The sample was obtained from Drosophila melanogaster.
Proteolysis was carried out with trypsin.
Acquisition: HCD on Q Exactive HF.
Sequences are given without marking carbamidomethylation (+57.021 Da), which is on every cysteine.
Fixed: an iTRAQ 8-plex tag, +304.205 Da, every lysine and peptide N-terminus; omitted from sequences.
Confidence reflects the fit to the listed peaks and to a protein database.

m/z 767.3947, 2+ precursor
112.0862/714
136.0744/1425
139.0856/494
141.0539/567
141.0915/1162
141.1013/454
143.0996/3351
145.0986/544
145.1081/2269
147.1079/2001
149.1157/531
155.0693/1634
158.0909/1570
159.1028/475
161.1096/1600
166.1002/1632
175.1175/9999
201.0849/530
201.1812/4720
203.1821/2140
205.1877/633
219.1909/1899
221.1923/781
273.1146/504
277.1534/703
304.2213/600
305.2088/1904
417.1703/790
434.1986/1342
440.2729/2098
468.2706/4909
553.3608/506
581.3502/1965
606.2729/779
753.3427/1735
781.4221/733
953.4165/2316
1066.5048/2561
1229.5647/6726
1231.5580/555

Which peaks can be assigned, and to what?
y1+ 175.1175; b1+ 468.2706; y10+ 1066.5048; y9+ 953.4165; a1+ 440.2729; b2+ 581.3502; tag ion 305.2088; y7+ 753.3427; y1-NH3+ 158.0909; Y immonium 136.0744; y4+ 434.1986; y4-NH3+ 417.1703; y6+ 606.2729; b4+ 781.4221; R-NH3 immonium 112.0862; internal AE 201.0849; a2+ 553.3608; y2-NH3+ 273.1146

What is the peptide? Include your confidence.
YLAEFATGSDR
Confidence in the match: 99%
Runners-up: none close

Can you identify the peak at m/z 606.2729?
The ion y6+ gives the peak at m/z 606.2729; it corresponds to the last 6 residues (ATGSDR), charge 1+.

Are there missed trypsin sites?
No.

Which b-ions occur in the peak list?
b1, b2 and b4.

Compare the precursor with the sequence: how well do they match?
m/z calculated: 767.3962. Resulting error: -1.9 ppm.